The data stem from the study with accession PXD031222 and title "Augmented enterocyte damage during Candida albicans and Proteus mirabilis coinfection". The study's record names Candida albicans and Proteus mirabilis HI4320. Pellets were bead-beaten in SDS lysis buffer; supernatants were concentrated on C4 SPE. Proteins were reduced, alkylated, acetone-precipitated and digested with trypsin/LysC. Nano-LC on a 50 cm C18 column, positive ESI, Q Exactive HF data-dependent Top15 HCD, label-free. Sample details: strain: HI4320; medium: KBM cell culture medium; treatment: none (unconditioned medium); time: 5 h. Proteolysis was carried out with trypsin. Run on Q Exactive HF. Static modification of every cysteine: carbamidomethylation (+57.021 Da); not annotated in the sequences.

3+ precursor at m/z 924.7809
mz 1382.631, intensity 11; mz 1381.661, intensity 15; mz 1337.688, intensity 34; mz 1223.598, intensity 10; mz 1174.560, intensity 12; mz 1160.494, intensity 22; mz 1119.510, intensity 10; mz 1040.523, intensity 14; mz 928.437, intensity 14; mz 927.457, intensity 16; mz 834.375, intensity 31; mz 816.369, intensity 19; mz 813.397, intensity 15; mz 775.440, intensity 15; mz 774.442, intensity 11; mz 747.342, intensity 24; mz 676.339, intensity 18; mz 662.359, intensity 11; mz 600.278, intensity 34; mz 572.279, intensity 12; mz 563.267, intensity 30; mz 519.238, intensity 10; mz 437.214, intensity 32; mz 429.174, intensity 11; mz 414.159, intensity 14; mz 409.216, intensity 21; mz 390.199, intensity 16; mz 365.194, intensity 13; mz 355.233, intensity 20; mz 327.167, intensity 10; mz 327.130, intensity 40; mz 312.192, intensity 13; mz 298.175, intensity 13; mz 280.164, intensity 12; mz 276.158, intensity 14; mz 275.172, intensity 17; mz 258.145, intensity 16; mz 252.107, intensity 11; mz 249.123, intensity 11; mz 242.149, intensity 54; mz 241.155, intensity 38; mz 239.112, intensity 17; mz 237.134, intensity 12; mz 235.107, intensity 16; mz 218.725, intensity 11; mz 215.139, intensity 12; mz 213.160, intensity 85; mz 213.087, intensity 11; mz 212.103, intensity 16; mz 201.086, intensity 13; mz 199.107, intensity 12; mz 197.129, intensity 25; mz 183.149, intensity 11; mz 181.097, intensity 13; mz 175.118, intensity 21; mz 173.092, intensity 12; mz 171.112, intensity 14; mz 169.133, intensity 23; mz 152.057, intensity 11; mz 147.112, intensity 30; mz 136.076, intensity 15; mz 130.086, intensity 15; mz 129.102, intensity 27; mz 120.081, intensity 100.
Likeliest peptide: AEVHYFSPNDFQPTVINHITGEEK
Confidence: 99%
Lower-ranked matches: none
Mods: none; Precursor mass error: +0.6 ppm; Intensity explained: 53%; Bond coverage: 14 of 23; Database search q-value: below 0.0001; Taxon: Proteus mirabilis
Marked peaks: {"120.081": "Imm-F", "129.102": "y1-H2O", "130.086": "y1-NH3", "136.076": "Imm-Y", "147.112": "y1", "173.092": "a2", "201.086": "b2", "258.145": "y2-H2O", "276.158": "y2", "280.164": "internal PTV-H2O", "298.175": "internal PTV", "327.130": "internal PND", "327.167": "internal QPT", "365.194": "internal INH", "409.216": "a4", "414.159": "internal SPND", "437.214": "b4", "563.267": "y5", "572.279": "a5", "600.278": "b5", "662.359": "internal PTVINH", "676.339": "y6", "747.342": "b6", "813.397": "y7", "816.369": "b7-H2O", "834.375": "b7", "927.457": "y8", "1040.523": "y9", "1160.494": "b10", "1337.688": "y12"}